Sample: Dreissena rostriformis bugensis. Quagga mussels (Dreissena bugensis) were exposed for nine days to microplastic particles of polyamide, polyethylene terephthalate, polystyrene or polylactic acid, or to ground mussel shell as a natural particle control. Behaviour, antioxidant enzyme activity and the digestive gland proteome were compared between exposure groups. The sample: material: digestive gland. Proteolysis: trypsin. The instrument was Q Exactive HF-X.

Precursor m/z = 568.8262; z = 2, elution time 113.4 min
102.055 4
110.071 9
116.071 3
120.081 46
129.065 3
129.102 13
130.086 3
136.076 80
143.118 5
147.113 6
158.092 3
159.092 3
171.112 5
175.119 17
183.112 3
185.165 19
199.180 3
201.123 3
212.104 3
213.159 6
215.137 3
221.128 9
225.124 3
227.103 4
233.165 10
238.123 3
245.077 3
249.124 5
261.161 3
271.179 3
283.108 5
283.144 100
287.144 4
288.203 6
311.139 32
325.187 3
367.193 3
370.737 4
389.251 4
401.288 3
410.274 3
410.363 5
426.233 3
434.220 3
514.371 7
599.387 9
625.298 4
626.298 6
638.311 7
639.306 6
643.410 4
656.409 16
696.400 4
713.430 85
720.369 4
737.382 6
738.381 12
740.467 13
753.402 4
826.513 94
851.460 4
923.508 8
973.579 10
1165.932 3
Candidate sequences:
#1 YFLGGPLTLR (99%)
Modifications: none
Molecular formula: C55H85N13O13
Precursor error: -1.0 ppm
Protein: Bacterial surface antigen (D15) domain-containing protein (DPMN_100312, A0A9D4R916)
Residues: 314-323
Precursor neutral mass: 1135.638 Da
Peak labels:
mz,ion
175.119,y1
288.203,y2
389.251,y3
599.387,y5
656.409,y6
713.430,y7
826.513,y8
973.579,y9
311.139,b2
158.092,y1-NH3
271.179,y2-NH3
696.400,y7-NH3
283.144,a2
143.118,int LG-CO
171.112,int LG
212.104,int GGP
215.137,int LT
233.165,int FL-CO
261.161,int FL
325.187,int LGGP
120.081,Imm-F
136.076,Imm-Y